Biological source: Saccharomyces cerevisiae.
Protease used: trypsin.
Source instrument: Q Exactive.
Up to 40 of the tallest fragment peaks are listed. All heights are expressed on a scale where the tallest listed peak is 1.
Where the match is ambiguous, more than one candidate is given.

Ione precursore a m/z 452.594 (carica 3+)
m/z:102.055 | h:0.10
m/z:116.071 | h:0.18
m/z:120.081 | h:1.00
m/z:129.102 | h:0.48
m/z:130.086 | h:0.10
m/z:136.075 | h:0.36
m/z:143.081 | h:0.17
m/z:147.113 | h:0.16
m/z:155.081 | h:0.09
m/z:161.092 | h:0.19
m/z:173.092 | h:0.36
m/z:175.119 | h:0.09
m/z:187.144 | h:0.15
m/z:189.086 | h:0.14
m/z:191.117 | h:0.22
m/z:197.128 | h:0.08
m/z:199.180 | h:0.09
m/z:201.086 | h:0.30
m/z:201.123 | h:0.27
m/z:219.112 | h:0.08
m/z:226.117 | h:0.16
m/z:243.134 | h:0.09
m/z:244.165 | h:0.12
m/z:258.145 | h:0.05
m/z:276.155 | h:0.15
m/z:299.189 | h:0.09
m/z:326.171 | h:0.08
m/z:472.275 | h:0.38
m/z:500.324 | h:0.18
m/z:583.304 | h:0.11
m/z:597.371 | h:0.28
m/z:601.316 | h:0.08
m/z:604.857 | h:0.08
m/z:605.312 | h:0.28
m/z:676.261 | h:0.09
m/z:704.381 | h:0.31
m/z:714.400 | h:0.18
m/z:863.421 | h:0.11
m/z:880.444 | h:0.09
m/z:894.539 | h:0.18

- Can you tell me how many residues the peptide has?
  Residues: 12.

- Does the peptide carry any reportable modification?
  No modification to report.

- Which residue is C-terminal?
  It is lysine (K).

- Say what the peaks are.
  * 120.08 = immonium F
* 129.10 = y1-H2O
* 597.37 = y5
* 191.12 = a2
* 894.54 = y8
* 147.11 = y1
* 130.09 = y1-NH3
* 299.19 = y5^2
* 219.11 = b2
* 604.86 = y11^2

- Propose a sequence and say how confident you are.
  FADKPLSPPQKK 0.99